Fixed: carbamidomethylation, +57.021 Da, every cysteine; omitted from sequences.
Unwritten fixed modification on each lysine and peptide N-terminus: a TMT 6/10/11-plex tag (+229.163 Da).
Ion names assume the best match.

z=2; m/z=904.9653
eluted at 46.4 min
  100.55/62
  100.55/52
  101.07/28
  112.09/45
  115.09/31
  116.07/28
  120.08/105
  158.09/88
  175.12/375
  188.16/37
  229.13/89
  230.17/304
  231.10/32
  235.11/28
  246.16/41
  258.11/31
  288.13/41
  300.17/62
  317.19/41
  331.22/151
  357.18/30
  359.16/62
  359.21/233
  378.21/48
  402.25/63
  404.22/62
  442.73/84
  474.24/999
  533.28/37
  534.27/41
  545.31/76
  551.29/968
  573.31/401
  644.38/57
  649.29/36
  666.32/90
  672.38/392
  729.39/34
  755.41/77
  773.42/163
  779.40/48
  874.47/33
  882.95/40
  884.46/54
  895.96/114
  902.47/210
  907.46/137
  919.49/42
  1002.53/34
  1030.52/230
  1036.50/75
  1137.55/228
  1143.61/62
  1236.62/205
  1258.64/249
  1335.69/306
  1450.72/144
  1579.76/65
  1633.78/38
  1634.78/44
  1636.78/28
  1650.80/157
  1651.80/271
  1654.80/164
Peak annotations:
- y1, 175.12
- y2, 246.16
- y3, 317.19
- y4, 404.22
- y5, 551.29
- y6, 666.32
- y7, 779.40
- y8, 907.46
- y9, 1036.50
- y10, 1137.55
- y11, 1236.62
- y12, 1335.69
- y13, 1450.72
- b1, 359.21
- b2, 474.24
- b3, 573.31
- b4, 672.38
- b5, 773.42
- b6, 902.47
- b7, 1030.52
- b8, 1143.61
- b9, 1258.64
- y1-NH3, 158.09
- y2-NH3, 229.13
- y3-NH3, 300.17
- y5-H2O, 533.28
- y5-NH3, 534.27
- y6-NH3, 649.29
- b5-H2O, 755.41
- b6-H2O, 884.46
- a1, 331.22
- a3, 545.31
- a4, 644.38
- a6, 874.47
- a7, 1002.53
- parent-H2O++, 895.96
- internal TE, 231.10
- internal FS, 235.11
- internal EQ, 258.11
- internal QID, 357.18
- internal TEQ, 359.16
- imm(Q), 101.07
- imm(R-NH3), 112.09
- imm(F), 120.08
- cleaved tag, 230.17
Call: EDVVTEQIDFSAAR, probability 0.99
Modified residues: only the fixed ones
Formula: C75[13C]4H126N19[15N]O28
Theoretical neutral mass: 1807.9155 Da
Precursor mass error: +0.3 ppm
Cleavages seen: 13 of 13
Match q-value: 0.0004
Neutral mass: 1807.916 Da
Stretches of unproven order: none

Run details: The sample originates from Rattus norvegicus. The proteins underwent trypsin digestion. Acquired on Q Exactive with HCD.